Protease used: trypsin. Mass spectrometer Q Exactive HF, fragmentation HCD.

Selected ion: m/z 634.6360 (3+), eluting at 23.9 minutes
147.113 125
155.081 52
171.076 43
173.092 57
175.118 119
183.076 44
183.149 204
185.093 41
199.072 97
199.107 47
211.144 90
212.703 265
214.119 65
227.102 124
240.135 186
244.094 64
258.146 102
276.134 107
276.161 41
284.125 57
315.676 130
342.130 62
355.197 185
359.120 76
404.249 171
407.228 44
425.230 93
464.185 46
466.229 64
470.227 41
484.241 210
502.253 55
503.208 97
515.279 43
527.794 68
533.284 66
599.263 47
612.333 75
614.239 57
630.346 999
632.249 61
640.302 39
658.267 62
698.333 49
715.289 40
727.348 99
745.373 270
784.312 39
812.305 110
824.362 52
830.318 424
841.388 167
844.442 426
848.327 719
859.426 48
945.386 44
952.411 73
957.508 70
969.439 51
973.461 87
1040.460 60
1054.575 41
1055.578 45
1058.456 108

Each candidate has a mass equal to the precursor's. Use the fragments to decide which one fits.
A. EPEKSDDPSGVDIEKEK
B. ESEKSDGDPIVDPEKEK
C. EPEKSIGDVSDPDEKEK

Best fit: B

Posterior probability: 99%
Annotation: 147.113 -> y1, 183.149 -> int PI-CO, 199.072 -> b2-H2O, 199.107 -> int PE-CO, 211.144 -> int PI, 227.102 -> int PE, 258.146 -> y2-H2O, 315.676 -> y5++, 342.130 -> int DPE, 355.197 -> int PEK, 404.249 -> y3, 464.185 -> b9-H2O++, 470.227 -> int DPEK, 484.241 -> int PEKE, 515.279 -> y4-H2O, 527.794 -> y9++, 612.333 -> y5-H2O, 630.346 -> y5, 658.267 -> b6-H2O, 715.289 -> b7-H2O, 745.373 -> y6, 830.318 -> b8-H2O, 844.442 -> y7, 848.327 -> b8, 945.386 -> b9, 1040.460 -> b10-H2O, 1054.575 -> y9, 1055.578 -> y9 iso1, 1058.456 -> b10